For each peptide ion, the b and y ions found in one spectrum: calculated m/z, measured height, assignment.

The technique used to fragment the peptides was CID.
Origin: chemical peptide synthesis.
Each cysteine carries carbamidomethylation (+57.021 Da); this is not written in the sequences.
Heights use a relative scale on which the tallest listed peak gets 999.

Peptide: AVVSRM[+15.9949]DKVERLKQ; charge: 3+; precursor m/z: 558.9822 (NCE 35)
171.11	49 <b2>
386.74	97 <y6++>
450.78	219 <y7++>
501.77	97 <b9++>
508.30	49 <y8++>
544.36	219 <y4>
644.35	24 <b11++>
660.35	24 <b6>
673.40	195 <y5>
700.89	73 <b12++>
703.38	244 <y11++>
752.92	755 <y12++>
764.94	999 <b13++>
772.47	195 <y6>
775.38	195 <b7>
900.56	24 <y7>
903.47	49 <b8>

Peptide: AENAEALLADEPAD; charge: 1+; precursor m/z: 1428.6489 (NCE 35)
586.25	20 <b6>
699.33	60 <b7>
730.33	90 <y7>
812.41	250 <b8>
843.41	30 <y8>
883.45	280 <b9>
914.45	30 <y9>
998.48	260 <b10>
1043.49	10 <y10>
1127.52	999 <b11>
1224.57	30 <b12>
1228.57	20 <y12>
1295.61	120 <b13>

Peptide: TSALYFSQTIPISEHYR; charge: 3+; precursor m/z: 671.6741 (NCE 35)
260.12	40 <b3>
346.16	20 <y5++>
373.21	60 <b4>
451.23	100 <y7++>
507.77	20 <y8++>
536.27	70 <b5>
558.30	40 <y9++>
622.33	50 <y10++>
683.34	20 <b6>
691.32	20 <y5>
739.38	639 <y12++>
804.40	20 <y6>
820.91	999 <y13++>
877.45	350 <y14++>
901.45	250 <y7>
912.97	480 <y15++>
956.48	50 <y16++>
999.48	20 <b9>

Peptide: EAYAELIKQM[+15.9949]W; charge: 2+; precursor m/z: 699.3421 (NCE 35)
201.09	20 <b2>
205.10	80 <y1>
352.13	80 <y2>
361.19	30 <y5++>
364.15	60 <b3>
435.19	30 <b4>
480.19	110 <y3>
482.25	10 <y7++>
517.77	40 <y8++>
523.78	80 <b9++>
564.23	120 <b5>
597.30	619 <b10++>
599.30	130 <y9++>
608.29	799 <y4>
634.82	50 <y10++>
677.31	999 <b6>
721.37	270 <y5>
790.40	370 <b7>
834.45	200 <y6>
918.49	50 <b8>
963.50	100 <y7>
1034.53	80 <y8>
1046.55	100 <b9>
1193.59	450 <b10>

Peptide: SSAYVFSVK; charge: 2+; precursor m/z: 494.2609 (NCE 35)
147.11	70 <y1>
175.07	190 <b2>
246.18	110 <y2>
333.21	180 <y3>
407.23	230 <y7++>
409.17	180 <b4>
450.74	50 <y8++>
480.28	390 <y4>
508.24	150 <b5>
579.35	579 <y5>
655.31	80 <b6>
742.41	749 <y6>
813.45	999 <y7>
841.41	30 <b8>
900.48	30 <y8>